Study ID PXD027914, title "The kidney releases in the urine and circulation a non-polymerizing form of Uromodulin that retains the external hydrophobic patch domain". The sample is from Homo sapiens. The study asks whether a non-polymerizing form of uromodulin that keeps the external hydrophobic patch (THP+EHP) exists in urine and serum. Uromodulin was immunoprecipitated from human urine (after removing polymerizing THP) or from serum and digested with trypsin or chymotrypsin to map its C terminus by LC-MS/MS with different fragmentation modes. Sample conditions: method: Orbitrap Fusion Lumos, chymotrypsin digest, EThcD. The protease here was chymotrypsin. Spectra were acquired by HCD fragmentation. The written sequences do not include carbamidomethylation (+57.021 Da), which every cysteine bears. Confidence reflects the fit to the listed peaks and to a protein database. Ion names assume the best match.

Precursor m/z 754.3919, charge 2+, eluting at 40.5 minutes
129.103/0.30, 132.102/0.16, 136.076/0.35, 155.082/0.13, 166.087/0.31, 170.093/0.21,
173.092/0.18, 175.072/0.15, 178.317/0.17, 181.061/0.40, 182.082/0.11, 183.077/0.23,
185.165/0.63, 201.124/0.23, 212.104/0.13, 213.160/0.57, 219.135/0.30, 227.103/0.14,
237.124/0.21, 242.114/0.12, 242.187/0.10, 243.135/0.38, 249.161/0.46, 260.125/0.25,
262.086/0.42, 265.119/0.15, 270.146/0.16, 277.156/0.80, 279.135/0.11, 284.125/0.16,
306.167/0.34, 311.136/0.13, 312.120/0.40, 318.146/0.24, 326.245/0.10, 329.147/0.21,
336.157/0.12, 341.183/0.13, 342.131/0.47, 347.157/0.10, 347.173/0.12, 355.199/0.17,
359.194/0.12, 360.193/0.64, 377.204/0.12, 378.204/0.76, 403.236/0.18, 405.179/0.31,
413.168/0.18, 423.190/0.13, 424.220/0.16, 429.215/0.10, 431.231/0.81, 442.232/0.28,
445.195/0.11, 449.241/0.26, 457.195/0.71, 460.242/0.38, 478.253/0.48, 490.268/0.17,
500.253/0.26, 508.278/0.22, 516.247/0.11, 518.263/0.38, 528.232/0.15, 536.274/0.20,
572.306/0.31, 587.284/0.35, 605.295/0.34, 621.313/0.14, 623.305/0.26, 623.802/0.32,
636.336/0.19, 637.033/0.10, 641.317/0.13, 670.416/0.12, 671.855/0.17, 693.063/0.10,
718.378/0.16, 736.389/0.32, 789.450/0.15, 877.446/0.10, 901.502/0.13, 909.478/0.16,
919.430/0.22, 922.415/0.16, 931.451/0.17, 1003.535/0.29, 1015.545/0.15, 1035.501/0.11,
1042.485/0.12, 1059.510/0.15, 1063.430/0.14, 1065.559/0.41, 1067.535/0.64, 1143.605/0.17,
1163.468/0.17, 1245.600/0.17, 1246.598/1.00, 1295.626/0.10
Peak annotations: {"y1": 166.087, "y2": 237.124, "y12": 1295.626, "b2": 213.160, "b3": 326.245, "b6": 670.416, "b9": 901.502, "b10": 1015.545, "b10++": 508.278, "b11": 1143.605, "b11++": 572.306, "b12++": 636.336, "b13++": 671.855, "y3-H2O": 347.173, "a2": 185.165}
Peptide: VILKN(deam)TSGSNQQAF [very likely]
Molecular formula: C65H106N18O23; Theoretical neutral mass: 1506.7678 Da; Precursor error: +0.9 ppm; Share of listed intensity explained: 14%; Backbone bonds with an ion: 8 of 13; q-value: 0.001; Protein: T-cell immunomodulatory protein (ITFG1, Q8TB96); Residues: 349-362; Protein's organism: Homo sapiens; Neutral mass: 1506.769 Da; Order not fixed by the main ion series: V1-I2, K4-T6, S7-S9